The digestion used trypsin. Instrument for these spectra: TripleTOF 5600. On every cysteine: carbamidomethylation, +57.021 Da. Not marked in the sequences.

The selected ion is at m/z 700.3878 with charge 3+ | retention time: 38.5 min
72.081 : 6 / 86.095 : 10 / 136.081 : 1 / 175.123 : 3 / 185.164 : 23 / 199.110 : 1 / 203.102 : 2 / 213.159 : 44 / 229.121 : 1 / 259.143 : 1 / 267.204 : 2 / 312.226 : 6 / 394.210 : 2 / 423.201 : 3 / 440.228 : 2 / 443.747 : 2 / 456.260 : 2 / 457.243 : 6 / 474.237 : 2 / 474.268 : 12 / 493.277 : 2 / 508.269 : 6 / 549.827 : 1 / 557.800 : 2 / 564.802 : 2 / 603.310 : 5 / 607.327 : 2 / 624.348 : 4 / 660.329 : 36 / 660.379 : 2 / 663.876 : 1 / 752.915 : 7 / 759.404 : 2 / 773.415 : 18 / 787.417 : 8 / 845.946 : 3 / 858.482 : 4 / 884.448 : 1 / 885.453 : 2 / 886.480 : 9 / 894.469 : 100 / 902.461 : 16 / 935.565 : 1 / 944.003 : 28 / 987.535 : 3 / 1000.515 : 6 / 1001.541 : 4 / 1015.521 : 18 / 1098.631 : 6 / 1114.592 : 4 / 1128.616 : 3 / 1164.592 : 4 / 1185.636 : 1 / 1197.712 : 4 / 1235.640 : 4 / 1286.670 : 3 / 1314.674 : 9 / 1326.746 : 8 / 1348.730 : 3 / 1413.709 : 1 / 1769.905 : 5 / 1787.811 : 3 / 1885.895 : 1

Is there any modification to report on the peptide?
No.

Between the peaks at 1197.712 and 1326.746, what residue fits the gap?
Spacing 129.034 -> glutamate (E), residue mass 129.043.

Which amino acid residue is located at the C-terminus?
Arginine (R).

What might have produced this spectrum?
VLVPADRIAYVEIGEPTTR (prob. 0.99)

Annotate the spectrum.
72.081: V immonium, 86.095: L/I immonium, 185.164: a2, 199.110: internal PT, 203.102: internal TT, 213.159: b2, 229.121: y4-NH3^2, 259.143: y2-NH3, 312.226: b3, 440.228: internal PADR, 456.260: y4-H2O, 457.243: y4-NH3, 474.268: y4, 549.827: b10^2, 603.310: y5, 624.348: internal PADRIA, 660.329: y6, 663.876: b12^2, 752.915: y13^2, 773.415: y7, 845.946: y15^2, 884.448: y8-H2O, 885.453: y16-H2O^2, 894.469: y16^2, 902.461: y8, 935.565: b9, 944.003: y17^2, 1001.541: y9, 1098.631: b10, 1164.592: y10, 1197.712: b11, 1235.640: y11, 1326.746: b12, 1348.730: y12, 1769.905: y16-H2O

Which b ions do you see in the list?
b2, b3, b9, b10, b11 and b12.